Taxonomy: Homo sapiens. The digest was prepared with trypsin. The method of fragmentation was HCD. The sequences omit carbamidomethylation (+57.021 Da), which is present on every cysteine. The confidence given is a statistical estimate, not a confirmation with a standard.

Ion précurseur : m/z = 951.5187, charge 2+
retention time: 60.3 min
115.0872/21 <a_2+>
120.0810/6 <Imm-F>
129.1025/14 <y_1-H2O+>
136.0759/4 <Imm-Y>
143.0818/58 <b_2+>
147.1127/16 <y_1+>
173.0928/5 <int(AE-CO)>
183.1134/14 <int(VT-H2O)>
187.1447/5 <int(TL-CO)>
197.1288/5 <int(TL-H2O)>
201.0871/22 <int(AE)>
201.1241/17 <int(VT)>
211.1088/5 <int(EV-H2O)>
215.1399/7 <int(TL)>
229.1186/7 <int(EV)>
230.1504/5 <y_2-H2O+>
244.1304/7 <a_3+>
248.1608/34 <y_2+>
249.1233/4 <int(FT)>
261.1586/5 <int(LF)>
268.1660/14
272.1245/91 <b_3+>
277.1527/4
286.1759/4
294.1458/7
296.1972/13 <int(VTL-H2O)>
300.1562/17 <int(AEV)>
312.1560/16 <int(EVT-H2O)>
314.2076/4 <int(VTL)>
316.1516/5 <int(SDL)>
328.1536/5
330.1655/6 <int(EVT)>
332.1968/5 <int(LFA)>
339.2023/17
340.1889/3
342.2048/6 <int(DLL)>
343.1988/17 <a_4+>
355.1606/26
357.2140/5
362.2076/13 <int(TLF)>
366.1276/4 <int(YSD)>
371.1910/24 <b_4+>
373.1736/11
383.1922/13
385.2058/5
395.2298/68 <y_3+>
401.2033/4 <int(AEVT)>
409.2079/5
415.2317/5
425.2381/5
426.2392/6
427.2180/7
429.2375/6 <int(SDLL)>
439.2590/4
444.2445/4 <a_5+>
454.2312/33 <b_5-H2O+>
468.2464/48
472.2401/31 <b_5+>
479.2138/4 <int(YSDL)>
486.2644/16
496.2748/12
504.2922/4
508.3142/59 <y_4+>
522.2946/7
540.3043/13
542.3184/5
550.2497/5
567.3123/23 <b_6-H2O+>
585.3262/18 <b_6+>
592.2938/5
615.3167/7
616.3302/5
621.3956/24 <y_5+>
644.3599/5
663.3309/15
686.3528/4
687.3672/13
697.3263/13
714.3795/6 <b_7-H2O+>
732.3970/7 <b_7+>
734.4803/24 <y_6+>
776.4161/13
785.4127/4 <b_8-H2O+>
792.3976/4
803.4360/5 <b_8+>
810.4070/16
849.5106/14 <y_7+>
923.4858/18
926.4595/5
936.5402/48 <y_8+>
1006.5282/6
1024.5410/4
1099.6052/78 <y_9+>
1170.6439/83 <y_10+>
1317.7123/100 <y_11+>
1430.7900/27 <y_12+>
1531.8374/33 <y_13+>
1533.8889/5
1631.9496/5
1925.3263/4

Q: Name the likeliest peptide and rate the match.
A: AAEVTLFAYSDLLLFTK
Confidence in the match: high, 99%

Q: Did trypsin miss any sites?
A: The peptide contains none.

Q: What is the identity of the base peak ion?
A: For m/z 1317.7123, the assignment is y_11+: the last 11 residues (FAYSDLLLFTK), charge 1+.